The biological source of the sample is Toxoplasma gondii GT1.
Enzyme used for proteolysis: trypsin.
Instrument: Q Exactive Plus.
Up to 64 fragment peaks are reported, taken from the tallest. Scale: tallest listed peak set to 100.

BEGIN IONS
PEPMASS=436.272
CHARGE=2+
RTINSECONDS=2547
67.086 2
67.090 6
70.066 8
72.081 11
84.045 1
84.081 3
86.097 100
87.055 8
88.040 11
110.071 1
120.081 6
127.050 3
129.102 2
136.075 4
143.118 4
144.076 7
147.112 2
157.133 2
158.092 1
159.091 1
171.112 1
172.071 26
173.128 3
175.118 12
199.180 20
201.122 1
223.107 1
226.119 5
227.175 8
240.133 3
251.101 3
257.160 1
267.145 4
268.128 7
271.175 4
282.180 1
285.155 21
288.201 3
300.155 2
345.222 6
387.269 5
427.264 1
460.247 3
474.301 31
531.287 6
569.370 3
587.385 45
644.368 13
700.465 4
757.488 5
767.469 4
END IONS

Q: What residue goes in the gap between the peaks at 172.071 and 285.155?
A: The separation is 113.084, consistent with leucine or isoleucine (L/I) at residue mass 113.084.

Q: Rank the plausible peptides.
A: NGLLSVLR (prob. 0.99)

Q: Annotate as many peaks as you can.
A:
- 175.12: y1
- 288.20: y2
- 387.27: y3
- 474.30: y4
- 587.39: y5
- 700.47: y6
- 757.49: y7
- 172.07: b2
- 285.16: b3
- 158.09: y1-NH3
- 271.18: y2-NH3
- 569.37: y5-H2O
- 267.15: b3-H2O
- 268.13: b3-NH3
- 87.06: a1
- 144.08: a2
- 257.16: a3
- 427.26: precursor-H2O 2+
- 143.12: GL-CO internal
- 171.11: GL internal
- 173.13: LS-CO internal
- 199.18: LL-CO internal
- 201.12: LS internal
- 227.18: LL internal
- 72.08: immonium V
- 86.10: immonium L/I

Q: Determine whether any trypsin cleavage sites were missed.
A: None were missed.

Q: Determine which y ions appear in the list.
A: y1, y2, y3, y4, y5, y6 and y7.

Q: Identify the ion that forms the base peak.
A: Ion: immonium L/I. m/z: 86.097. Corresponds to the immonium ion of leucine or isoleucine.

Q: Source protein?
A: Serine/threonine-protein phosphatase (TGGT1_311310, A0A125YWN7), residues 272 to 279.